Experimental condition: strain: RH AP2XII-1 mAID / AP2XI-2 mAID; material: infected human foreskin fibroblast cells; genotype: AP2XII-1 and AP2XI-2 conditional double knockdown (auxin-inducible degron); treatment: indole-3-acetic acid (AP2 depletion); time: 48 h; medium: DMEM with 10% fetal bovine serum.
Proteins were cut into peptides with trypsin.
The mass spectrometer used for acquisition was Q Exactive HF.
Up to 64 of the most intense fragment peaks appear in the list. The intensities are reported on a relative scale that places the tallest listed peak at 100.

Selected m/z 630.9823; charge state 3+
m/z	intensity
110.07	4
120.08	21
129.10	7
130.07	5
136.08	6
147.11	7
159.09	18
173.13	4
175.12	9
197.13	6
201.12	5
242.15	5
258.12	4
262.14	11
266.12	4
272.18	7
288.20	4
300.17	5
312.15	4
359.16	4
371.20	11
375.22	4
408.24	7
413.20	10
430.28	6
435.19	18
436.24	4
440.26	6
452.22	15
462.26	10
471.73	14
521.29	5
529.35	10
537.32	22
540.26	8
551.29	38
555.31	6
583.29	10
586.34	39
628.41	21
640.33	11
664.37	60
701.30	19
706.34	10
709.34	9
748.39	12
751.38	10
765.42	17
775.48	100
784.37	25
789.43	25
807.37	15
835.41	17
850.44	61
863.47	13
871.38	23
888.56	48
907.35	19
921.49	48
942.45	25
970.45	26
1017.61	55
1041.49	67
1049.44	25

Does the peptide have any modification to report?
Yes, the peptide has oxidation to kynurenine on W15.

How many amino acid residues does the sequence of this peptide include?
A total of 17 residues.

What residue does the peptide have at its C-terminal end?
The residue is lysine (K).

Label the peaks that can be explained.
147.11 [y1] | 262.14 [y2] | 452.22 [y3] | 551.29 [y4] | 664.37 [y5] | 850.44 [y6] | 921.49 [y7] | 242.15 [b3] | 784.37 [b9] | 970.45 [b10] | 1041.49 [b11] | 129.10 [y1-H2O] | 435.19 [y3-NH3] | 709.34 [b8-H2O] | 266.12 [int. AGH] | 110.07 [imm H] | 120.08 [imm F] | 159.09 [imm W]

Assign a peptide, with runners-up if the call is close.
VAAGHFGSGWAWLVW(kyn)DK, 0.90